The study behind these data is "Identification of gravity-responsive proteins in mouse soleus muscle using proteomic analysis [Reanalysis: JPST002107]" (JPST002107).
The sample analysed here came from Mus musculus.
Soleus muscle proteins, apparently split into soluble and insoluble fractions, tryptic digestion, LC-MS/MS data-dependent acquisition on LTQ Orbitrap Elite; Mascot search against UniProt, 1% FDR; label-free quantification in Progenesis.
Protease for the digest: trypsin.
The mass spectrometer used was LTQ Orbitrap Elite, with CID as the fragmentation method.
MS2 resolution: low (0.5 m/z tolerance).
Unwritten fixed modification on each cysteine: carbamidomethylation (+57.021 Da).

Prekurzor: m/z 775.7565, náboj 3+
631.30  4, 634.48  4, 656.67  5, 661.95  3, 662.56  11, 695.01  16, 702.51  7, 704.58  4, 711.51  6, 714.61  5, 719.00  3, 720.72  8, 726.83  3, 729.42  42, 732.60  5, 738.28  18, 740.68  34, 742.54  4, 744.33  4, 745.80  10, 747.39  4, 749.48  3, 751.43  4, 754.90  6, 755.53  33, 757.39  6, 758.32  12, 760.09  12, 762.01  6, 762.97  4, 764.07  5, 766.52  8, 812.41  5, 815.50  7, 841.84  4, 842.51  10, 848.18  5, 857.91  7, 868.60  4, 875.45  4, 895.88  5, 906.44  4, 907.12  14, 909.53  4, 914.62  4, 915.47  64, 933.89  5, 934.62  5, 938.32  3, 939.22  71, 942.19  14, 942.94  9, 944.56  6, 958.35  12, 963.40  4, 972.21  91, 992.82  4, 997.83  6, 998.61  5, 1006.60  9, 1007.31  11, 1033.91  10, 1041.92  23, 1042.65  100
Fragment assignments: 631.30 [y5] | 729.42 [y12²⁺] | 738.28 [y19³⁺ or b7-NH3] | 755.53 [b7] | 815.50 [y7] | 842.51 [y14²⁺] | 868.60 [b8] | 907.12 [y15²⁺] | 942.94 [y16²⁺] | 944.56 [y8] | 1007.31 [y17²⁺] | 1042.65 [y18²⁺]
Leading candidate: LKAEAELLQ[Deamidated]QQKELAQEQAR 0.30; LKAEAELLQQQKELAQEQAR selected as M+1 0.25; LKAEAELLQQQ[Deamidated]KELAQEQAR 0.15; LKAEAELLQQ[Deamidated]QKELAQEQAR 0.15
Protein: Plectin (Plec, Q9QXS1)
Location: 2470-2489
Neutral mass: 2324.248 Da